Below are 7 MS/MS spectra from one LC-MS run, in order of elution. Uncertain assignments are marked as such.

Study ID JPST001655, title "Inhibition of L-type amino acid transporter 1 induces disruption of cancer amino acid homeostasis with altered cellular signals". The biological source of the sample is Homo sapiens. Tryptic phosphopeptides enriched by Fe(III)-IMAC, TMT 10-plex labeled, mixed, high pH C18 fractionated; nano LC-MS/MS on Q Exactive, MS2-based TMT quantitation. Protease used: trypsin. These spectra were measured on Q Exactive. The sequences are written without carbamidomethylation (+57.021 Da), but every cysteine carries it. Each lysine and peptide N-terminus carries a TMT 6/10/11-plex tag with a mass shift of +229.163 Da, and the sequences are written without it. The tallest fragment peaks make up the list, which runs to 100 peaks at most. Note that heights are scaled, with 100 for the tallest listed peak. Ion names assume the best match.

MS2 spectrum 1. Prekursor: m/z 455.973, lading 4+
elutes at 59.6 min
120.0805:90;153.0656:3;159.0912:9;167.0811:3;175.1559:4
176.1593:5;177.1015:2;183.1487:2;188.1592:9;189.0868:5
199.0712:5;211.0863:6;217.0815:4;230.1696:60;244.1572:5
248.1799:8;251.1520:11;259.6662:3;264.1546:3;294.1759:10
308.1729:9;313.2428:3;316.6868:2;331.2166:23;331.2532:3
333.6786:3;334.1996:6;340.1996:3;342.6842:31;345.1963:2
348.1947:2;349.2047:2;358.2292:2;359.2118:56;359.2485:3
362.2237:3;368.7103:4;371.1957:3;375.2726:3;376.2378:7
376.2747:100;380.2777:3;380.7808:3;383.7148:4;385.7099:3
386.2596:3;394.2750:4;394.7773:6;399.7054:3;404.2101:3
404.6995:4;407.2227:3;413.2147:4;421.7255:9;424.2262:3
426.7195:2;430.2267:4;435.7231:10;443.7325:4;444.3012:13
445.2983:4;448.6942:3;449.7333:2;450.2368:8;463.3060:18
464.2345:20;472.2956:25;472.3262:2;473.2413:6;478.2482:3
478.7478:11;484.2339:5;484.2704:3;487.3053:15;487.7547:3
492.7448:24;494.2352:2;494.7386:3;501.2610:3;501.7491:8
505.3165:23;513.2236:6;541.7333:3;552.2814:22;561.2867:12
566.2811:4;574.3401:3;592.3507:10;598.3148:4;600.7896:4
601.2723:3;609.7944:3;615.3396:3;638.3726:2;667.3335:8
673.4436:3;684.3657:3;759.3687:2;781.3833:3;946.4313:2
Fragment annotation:
m/z 120.08: immonium F
m/z 159.09: immonium W
m/z 189.09: internal SE-CO
m/z 199.07: internal SE-H2O
m/z 217.08: internal SE
m/z 230.17: cleaved tag
m/z 244.16: y2-H2O++
m/z 251.15: b2++
m/z 308.17: b3++
m/z 342.68: b4-H3PO4++
m/z 345.20: b1
m/z 359.25: y1-NH3
m/z 376.27: y1
m/z 435.72: b5-H3PO4++
m/z 464.23: b6-H3PO4++
m/z 484.27: b2-NH3
m/z 487.31: y2-H2O
m/z 492.74: b7-H3PO4++
m/z 505.32: y2
m/z 513.22: b6++
m/z 541.73: b7++
m/z 566.28: b8-H3PO4++
m/z 574.34: y3-H2O
m/z 592.35: y3
m/z 598.31: b3-NH3
m/z 609.79: b9-H3PO4++
m/z 615.34: b3
m/z 684.37: b4-H3PO4
Interpretation: DRNS[Phospho]WGGFSEK (confidence 99%)
Share of listed intensity explained: 52%

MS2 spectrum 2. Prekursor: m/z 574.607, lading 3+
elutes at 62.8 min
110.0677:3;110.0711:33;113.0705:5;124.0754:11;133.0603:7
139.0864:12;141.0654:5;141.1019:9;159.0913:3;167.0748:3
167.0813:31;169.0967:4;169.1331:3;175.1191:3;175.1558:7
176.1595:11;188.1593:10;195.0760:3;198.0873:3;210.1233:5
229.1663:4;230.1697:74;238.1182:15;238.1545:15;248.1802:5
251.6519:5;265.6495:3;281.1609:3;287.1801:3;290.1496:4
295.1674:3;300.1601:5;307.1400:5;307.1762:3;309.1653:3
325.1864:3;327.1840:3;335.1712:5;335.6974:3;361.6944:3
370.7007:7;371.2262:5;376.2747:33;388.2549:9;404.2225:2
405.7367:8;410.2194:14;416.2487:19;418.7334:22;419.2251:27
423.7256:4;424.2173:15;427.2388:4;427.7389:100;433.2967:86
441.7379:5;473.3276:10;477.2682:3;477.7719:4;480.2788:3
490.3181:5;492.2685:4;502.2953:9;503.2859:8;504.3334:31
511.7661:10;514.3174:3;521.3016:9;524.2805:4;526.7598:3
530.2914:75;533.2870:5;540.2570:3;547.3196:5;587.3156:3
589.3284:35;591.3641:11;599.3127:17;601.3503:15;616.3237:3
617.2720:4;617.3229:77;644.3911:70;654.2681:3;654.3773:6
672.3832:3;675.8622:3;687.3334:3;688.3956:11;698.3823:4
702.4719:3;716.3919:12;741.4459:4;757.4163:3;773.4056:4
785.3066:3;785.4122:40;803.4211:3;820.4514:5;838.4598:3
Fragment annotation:
m/z 141.10: internal PA-CO
m/z 159.09: immonium W
m/z 169.10: internal PA
m/z 230.17: cleaved tag
m/z 287.18: y4-H3PO4++
m/z 371.23: y6-H3PO4++
m/z 376.27: y1
m/z 388.25: a1
m/z 416.25: b1
m/z 433.30: y2
m/z 502.30: a2
m/z 504.33: y3
m/z 530.29: b2
m/z 589.33: a3
m/z 599.31: b3-H2O
m/z 617.32: b3
m/z 644.39: y5-H3PO4
m/z 688.40: a4
m/z 698.38: b4-H2O
m/z 716.39: b4
m/z 741.45: y6-H3PO4
m/z 785.41: b5-H3PO4
Interpretation: WNSVS[Phospho]PAS[Phospho]AGK (confidence 99%)
Share of listed intensity explained: 51%
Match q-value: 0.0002

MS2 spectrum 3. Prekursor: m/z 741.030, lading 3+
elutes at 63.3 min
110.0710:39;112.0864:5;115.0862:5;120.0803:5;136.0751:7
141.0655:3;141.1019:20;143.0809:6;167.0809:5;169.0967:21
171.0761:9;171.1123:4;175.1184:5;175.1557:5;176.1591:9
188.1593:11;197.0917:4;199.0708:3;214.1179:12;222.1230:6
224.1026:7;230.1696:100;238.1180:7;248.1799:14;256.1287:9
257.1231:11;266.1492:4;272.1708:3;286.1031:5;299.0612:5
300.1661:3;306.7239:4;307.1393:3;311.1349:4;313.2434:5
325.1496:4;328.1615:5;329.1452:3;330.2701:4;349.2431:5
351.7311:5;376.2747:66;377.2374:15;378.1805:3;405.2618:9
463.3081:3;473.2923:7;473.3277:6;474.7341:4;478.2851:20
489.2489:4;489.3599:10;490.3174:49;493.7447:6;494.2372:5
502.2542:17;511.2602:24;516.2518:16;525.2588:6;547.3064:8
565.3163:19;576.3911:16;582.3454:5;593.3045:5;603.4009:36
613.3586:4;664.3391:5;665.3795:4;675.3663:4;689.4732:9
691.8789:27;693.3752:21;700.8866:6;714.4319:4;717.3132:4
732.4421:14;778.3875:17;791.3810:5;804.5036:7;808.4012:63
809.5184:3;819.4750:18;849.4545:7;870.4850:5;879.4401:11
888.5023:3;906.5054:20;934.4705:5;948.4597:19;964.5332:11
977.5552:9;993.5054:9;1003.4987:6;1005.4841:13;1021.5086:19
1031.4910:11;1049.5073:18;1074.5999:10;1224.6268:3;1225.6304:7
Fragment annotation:
m/z 120.08: immonium F
m/z 230.17: cleaved tag
m/z 238.12: internal PAS-H2O
m/z 256.13: internal PAS
m/z 349.24: a1
m/z 376.27: y1
m/z 377.24: b1
m/z 473.29: y2-NH3
m/z 478.29: b2
m/z 490.32: y2
m/z 547.31: b3-H2O
m/z 565.32: b3
m/z 603.40: y3
m/z 665.38: a4
m/z 675.37: b4-H2O
m/z 693.38: b4
m/z 714.43: y4-H2O
m/z 732.44: y4
m/z 791.38: b5-NH3
m/z 808.40: b5
m/z 819.48: y5
m/z 879.44: b6
m/z 888.50: y6-H2O
m/z 906.51: y6
m/z 948.46: b7-H3PO4
m/z 1049.51: b8-H3PO4
m/z 1074.60: y8
Interpretation: FTSQDAS[Phospho]TPASSELNK (confidence 90%); or FTSQDAST[Phospho]PASSELNK (confidence 10%)
The doubt is over which residue is modified.
Share of listed intensity explained: 49%
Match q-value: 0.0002

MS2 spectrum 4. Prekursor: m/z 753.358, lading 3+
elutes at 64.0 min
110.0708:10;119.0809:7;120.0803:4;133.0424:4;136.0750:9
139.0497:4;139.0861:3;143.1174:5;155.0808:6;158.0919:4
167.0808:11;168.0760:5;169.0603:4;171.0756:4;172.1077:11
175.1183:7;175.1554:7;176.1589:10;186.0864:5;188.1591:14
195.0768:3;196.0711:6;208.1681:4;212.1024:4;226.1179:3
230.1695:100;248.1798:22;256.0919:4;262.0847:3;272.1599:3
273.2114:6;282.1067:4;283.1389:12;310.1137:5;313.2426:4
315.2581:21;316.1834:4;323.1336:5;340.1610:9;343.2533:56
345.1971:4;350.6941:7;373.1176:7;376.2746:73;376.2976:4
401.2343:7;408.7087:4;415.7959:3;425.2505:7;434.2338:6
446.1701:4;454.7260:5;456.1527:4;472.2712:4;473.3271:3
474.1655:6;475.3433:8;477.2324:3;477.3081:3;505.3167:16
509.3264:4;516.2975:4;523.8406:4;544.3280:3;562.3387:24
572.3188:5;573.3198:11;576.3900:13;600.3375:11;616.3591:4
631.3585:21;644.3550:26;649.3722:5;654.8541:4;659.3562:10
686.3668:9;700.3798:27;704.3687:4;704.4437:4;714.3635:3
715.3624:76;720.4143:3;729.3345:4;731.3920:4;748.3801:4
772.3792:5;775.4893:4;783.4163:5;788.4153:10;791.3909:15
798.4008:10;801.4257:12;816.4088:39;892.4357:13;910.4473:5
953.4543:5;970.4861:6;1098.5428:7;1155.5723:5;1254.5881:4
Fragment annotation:
m/z 133.04: immonium C(cam)
m/z 230.17: cleaved tag
m/z 272.16: internal GLT
m/z 283.14: internal PGQ
m/z 315.26: a1
m/z 316.18: y4-H3PO4++
m/z 340.16: internal PGQG
m/z 343.25: b1
m/z 373.12: internal PCD
m/z 376.27: y1
m/z 474.17: internal PCDT
m/z 505.32: y2
m/z 544.33: y3-H2O
m/z 562.34: y3
m/z 600.34: b3
m/z 631.36: y4-H3PO4
m/z 715.36: b4
m/z 729.33: y4
m/z 788.42: a5
m/z 791.39: y5-H3PO4
m/z 798.40: b5-H2O
m/z 816.41: b5
m/z 892.44: y6-H3PO4
m/z 970.49: b7
m/z 1098.54: b8
m/z 1155.57: b9
Interpretation: LPCDTPGQGLTCS[Phospho]GEK (confidence 98%)
Share of listed intensity explained: 54%

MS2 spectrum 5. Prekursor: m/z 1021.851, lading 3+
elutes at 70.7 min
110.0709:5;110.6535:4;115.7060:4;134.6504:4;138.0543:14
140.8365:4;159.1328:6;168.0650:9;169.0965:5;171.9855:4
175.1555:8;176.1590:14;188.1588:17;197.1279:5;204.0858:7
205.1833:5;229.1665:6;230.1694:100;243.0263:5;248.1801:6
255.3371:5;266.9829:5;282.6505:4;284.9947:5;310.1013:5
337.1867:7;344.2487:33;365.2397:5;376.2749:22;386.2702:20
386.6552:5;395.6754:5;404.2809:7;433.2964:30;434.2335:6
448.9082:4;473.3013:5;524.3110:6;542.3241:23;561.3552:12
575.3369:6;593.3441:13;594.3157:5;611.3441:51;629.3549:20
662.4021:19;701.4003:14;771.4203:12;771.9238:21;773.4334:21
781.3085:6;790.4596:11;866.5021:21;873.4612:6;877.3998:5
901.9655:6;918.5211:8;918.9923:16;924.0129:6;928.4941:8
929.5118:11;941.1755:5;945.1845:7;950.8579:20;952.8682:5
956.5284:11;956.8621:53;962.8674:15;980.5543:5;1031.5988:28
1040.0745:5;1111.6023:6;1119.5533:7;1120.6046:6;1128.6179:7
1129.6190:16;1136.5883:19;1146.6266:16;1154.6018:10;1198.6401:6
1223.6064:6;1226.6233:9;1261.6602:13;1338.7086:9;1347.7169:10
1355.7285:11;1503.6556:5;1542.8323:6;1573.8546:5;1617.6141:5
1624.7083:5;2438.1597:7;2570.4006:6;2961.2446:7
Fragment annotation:
m/z 230.17: cleaved tag
m/z 376.27: y1
m/z 386.27: b1
m/z 433.30: y2
m/z 473.30: b2
m/z 542.32: b3-H3PO4
m/z 561.36: y3
m/z 662.40: y4
m/z 701.40: internal DLKD
m/z 773.43: y5-NH3
m/z 790.46: y5
m/z 866.50: y11++
m/z 918.52: y6
m/z 924.01: y12++
m/z 980.55: y13++
m/z 1031.60: y7
m/z 1120.60: y16-NH3++
m/z 1128.62: y8-H2O
m/z 1146.63: y8
m/z 1261.66: y9
Interpretation: RSS[Phospho]S[Phospho]PAELDLKDDLQQTQGK (confidence 95%); or RS[Phospho]SS[Phospho]PAELDLKDDLQQTQGK (confidence 5%)
The doubt is over which residue is modified.
Share of listed intensity explained: 36%
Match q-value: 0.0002

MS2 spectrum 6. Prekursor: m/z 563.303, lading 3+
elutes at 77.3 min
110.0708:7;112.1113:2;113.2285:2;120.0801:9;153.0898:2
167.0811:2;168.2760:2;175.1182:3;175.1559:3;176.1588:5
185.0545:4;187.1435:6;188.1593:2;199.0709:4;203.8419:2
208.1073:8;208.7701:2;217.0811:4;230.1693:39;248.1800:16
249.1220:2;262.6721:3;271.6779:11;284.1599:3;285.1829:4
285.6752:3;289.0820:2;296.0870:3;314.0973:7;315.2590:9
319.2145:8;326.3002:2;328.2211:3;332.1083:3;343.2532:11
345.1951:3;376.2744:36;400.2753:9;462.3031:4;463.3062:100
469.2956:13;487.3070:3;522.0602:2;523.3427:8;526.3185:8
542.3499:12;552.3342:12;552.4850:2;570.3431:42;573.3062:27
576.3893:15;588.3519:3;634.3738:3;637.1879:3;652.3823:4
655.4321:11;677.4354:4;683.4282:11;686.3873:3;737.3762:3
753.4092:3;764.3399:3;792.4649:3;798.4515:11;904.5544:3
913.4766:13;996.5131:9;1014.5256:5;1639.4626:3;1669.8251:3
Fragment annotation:
m/z 199.07: internal DT-H2O
m/z 217.08: internal DT
m/z 230.17: cleaved tag
m/z 314.10: internal DDT-H2O
m/z 315.26: a1
m/z 332.11: internal DDT
m/z 343.25: b1
m/z 376.27: y1
m/z 400.28: b2
m/z 463.31: y2
m/z 469.30: b3-H2O
m/z 487.31: b3
m/z 570.34: b4-H3PO4
m/z 576.39: y3
m/z 677.44: y4
m/z 683.43: b5-H3PO4
m/z 792.46: y5
m/z 798.45: b6-H3PO4
m/z 913.48: b7-H3PO4
m/z 1014.53: b8-H3PO4
Interpretation: IGST[Phospho]IDDTISK (confidence 80%); or IGS[Phospho]TIDDTISK (confidence 15%)
The doubt is over which residue is modified.

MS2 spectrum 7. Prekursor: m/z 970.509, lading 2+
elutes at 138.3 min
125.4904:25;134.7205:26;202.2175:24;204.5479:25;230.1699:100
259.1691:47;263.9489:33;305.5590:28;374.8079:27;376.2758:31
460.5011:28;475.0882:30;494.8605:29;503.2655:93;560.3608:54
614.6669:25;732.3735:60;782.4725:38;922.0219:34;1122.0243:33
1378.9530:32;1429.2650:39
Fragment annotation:
m/z 230.17: cleaved tag
m/z 376.28: y1
m/z 503.27: b3
m/z 560.36: y3
m/z 732.37: b5
Interpretation: GTDTQTPAVLS[Phospho]PSK (confidence 75%); or GTDTQT[Phospho]PAVLSPSK (confidence 10%)
The doubt is over which residue is modified.